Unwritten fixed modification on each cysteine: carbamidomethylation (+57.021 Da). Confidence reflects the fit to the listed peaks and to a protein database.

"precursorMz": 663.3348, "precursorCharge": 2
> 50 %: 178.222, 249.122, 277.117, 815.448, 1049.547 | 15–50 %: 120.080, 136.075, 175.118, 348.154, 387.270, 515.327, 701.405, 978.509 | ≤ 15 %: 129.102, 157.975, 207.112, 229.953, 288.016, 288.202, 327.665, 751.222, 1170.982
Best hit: FEAYNWQVIR
Probability correct: 99%
Molecular formula: C63H88N16O16 | Precursor error: -1.0 ppm | Stretches of unproven order: F1-E2
Assigned peaks: y1 175.118, y2 288.202, y3 387.270, y4 515.327, y5 701.405, y6 815.448, y7 978.509, y8 1049.547, b2 277.117, b3 348.154, a2 249.122, imm. F 120.080, imm. Y 136.075

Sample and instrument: Peptides were generated by digestion with trypsin. Measured on Orbitrap Fusion Lumos (HCD).